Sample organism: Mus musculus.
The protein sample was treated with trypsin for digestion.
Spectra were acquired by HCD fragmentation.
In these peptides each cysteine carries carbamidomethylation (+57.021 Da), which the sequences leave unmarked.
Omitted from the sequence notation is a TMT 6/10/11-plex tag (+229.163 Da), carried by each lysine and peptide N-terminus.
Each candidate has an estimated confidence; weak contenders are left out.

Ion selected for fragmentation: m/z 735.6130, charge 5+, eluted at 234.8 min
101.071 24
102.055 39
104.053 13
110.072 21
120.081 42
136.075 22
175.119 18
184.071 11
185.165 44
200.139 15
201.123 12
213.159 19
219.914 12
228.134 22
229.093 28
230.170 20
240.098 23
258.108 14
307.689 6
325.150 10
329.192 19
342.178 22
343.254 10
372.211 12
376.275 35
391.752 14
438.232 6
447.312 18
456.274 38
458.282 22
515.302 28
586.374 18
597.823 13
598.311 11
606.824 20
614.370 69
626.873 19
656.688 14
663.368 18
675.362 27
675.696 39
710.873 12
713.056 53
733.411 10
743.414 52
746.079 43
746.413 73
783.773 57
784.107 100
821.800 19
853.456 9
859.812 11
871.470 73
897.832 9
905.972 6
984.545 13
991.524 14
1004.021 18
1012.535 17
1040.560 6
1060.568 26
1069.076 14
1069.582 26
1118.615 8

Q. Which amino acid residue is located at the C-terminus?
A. Arginine (R).

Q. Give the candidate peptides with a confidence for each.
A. IDGVEQLNNILVIGMTNRPDLIDEALLRPGR (0.99)

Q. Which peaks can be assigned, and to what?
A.
- imm(Q), 101.07
- imm(E), 102.06
- imm(M), 104.05
- y1, 175.12
- int. LV-CO, 185.17
- int. LN-CO, 200.14
- int. LV, 213.16
- int. LN, 228.13
- int. NN, 229.09
- intact tag, 230.17
- int. EQ-H2O, 240.10
- int. EQ, 258.11
- y3, 329.19
- int. LNN, 342.18
- b1, 343.25
- y7++, 391.75
- y8++, 456.27
- b2, 458.28
- b3, 515.30
- a4, 586.37
- b4, 614.37
- y11++, 626.87
- y18+++, 675.36
- y18+++ isotope, 675.70
- y19+++, 713.06
- b5, 743.41
- y20+++, 746.08
- y20+++ isotope, 746.41
- y21+++, 783.77
- y21+++ isotope, 784.11
- b6-H2O, 853.46
- b6, 871.47
- y18-NH3++, 1004.02
- y18++, 1012.54
- y19-NH3++, 1060.57
- y19++, 1069.08
- y19++ isotope, 1069.58
- y20++, 1118.62

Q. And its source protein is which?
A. Vesicle-fusing ATPase (Nsf, P46460), residues 358 to 388.

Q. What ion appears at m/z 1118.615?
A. m/z 1118.615 is identified as y20++, representing the last 20 residues (VIGMTNRPDLIDEALLRPGR), charge 2+.